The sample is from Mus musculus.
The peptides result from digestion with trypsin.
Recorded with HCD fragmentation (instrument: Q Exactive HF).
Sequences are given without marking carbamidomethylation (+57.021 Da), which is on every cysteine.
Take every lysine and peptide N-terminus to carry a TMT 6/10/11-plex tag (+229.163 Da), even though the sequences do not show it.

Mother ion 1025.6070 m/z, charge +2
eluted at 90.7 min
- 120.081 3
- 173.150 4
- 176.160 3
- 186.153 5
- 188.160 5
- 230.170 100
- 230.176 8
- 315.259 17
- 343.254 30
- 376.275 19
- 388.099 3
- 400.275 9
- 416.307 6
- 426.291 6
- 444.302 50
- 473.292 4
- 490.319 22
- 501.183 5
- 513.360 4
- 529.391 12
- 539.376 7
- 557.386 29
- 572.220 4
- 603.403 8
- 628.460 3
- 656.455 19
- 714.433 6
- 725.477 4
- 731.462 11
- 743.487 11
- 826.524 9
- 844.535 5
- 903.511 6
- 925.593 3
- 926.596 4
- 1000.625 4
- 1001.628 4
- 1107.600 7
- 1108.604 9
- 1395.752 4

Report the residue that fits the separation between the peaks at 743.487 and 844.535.
The spacing of 101.048 matches threonine (T), whose residue mass is 101.048.

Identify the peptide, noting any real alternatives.
LTIVSTVGFGDQINK
Certainty: 0.99

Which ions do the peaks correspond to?
120.081 -> Imm-F; 230.170 -> intact tag; 315.259 -> a1; 343.254 -> b1; 376.275 -> y1; 416.307 -> a2; 426.291 -> b2-H2O; 444.302 -> b2; 473.292 -> y2-NH3; 490.319 -> y2; 529.391 -> a3; 539.376 -> b3-H2O; 557.386 -> b3; 603.403 -> y3; 628.460 -> a4; 656.455 -> b4; 714.433 -> y4-NH3; 725.477 -> b5-H2O; 731.462 -> y4; 743.487 -> b5; 826.524 -> b6-H2O; 844.535 -> b6; 903.511 -> y6; 925.593 -> b7-H2O; 1000.625 -> b8; 1001.628 -> b8 iso1; 1107.600 -> y8; 1108.604 -> y8 iso1

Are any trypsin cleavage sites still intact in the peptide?
Count: 0.

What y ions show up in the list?
y1, y2, y3, y4, y6 and y8.

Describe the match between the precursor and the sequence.
Using the theoretical m/z of 1025.6011, one obtains an error of +5.8 ppm.

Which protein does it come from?
Septin-6 (Septin6, Q9R1T4), residues 97 to 111.